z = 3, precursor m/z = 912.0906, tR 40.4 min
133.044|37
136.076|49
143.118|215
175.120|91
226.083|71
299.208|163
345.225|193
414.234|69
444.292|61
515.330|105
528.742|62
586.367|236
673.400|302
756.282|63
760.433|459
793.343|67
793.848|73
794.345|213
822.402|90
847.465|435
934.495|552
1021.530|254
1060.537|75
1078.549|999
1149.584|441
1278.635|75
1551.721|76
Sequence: [Carbamidomethyl]-LKDSGTYTC[Carbamidomethyl]TASNEAGSSSSSAAVAVR
Confidence: leaning
Fragment assignments:
* 133.044 = imm. C(cam)
* 136.076 = imm. Y
* 143.118 = a1+
* 175.120 = y1+
* 299.208 = b2+
* 345.225 = y3+
* 414.234 = b3+
* 444.292 = y4+
* 515.330 = y5+
* 586.367 = y6+
* 673.400 = y7+
* 760.433 = y8+
* 793.343 = b14++
* 793.848 = b14++ 13C
* 822.402 = b7+
* 847.465 = y9+
* 934.495 = y10+
* 1021.530 = y11+
* 1060.537 = y12-H2O+
* 1078.549 = y12+
* 1149.584 = y13+
* 1278.635 = y14+

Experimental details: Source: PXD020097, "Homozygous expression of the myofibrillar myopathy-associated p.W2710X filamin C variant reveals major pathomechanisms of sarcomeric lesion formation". This sample is of Mus musculus origin. Experimental condition: material: soleus muscle fiber sarcoplasm, laser-microdissected; extract: tryptic digest. Digestion protease: trypsin. Data acquired on Q Exactive.